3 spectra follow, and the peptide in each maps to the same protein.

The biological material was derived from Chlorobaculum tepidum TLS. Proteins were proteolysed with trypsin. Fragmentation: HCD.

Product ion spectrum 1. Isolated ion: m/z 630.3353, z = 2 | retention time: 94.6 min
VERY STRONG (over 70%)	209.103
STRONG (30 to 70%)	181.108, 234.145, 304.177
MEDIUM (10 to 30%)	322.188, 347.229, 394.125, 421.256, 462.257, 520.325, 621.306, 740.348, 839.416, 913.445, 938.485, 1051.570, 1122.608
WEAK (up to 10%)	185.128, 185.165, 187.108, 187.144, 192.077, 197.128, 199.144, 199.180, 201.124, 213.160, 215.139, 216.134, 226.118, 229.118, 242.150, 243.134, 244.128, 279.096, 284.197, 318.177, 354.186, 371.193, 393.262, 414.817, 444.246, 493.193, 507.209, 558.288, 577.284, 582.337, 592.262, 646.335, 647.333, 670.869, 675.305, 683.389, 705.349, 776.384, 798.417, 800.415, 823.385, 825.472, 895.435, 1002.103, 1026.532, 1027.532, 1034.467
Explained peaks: 234.145 (y2), 347.229 (y3), 462.257 (y4), 577.284 (y5), 740.348 (y6), 839.416 (y7), 938.485 (y8), 1051.570 (y9), 1122.608 (y10), 209.103 (b2), 322.188 (b3), 421.256 (b4), 520.325 (b5), 683.389 (b6), 798.417 (b7), 913.445 (b8), 1026.532 (b9), 216.134 (y2-H2O), 444.246 (y4-H2O), 304.177 (b3-H2O), 895.435 (b8-H2O), 181.108 (a2), 393.262 (a4), 185.128 (int AL), 185.165 (int LV-CO), 199.144 (int VV), 201.124 (int LS), 213.160 (int LV), 229.118 (int DL), 279.096 (int YD), 284.197 (int ALV), 394.125 (int YDD), 493.193 (int VYDD), 507.209 (int YDDL), 1027.532 (b9 isotope)
Ranking:
  HALVVYDDLSK | 99%

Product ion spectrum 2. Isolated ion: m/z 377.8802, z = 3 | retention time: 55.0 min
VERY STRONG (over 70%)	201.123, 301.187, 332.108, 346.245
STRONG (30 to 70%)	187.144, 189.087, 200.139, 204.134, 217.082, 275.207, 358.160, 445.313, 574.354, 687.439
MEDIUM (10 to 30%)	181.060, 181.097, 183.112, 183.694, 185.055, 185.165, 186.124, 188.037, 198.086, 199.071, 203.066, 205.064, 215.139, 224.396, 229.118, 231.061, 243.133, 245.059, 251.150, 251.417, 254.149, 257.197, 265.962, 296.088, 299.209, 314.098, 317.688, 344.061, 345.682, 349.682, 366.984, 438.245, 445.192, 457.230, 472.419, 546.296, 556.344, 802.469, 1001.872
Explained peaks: 275.207 (y2), 346.245 (y3), 445.313 (y4), 574.354 (y5), 687.439 (y6), 802.469 (y7), 215.139 (b2), 445.192 (b4), 257.197 (y2-H2O), 556.344 (y5-H2O), 187.144 (a2), 299.209 (int VAK), 314.098 (int TDD-H2O), 332.108 (int TDD), 358.160 (int DIE), 457.230 (int DIEV)
Ranking:
  ITDDIEVAKK | 99%

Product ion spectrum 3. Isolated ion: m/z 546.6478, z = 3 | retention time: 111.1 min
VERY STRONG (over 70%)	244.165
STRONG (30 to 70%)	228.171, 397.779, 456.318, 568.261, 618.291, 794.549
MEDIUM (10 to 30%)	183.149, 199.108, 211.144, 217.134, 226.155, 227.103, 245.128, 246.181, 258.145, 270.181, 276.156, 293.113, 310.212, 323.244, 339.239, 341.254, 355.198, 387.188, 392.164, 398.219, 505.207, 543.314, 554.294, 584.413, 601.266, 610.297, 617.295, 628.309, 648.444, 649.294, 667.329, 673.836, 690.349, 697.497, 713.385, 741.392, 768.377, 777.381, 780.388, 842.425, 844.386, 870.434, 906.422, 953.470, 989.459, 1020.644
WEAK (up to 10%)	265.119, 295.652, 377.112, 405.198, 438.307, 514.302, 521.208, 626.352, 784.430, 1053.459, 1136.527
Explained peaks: 246.181 (y2), 456.318 (y4), 584.413 (y5), 697.497 (y6), 794.549 (y7), 397.779 (y7++), 1020.644 (y9), 505.207 (b4), 618.291 (b5), 844.386 (b7), 554.294 (b5-CH4SO), 601.266 (b5-NH3), 780.388 (b7-CH4SO), 310.212 (int PLV), 339.239 (int PLK), 377.112 (int M(+15.99)ND), 648.444 (int PLKPLV)
Ranking:
  KM(+15.99)NDLPEPLKPLVK | 99%
Another precursor seems to contribute: VKLPFM(+15.99)ESM(+15.99)GLEPK (3+), giving 228.171 (b2), 244.165 (y2), 341.254 (b3), 438.307 (b4), 543.314 (y5), 690.349 (y6), 777.381 (y7), 906.422 (y8), 1053.459 (y9)

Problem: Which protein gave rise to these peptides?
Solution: ATP synthase subunit alpha (atpA, Q8KAW8).

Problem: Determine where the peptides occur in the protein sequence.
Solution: HALVVYDDLSK (257-267), ITDDIEVAKK (306-315), KMNDLPEPLKPLVK (315-328).

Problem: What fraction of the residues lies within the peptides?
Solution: 34 of 526 amino acid residues (6%).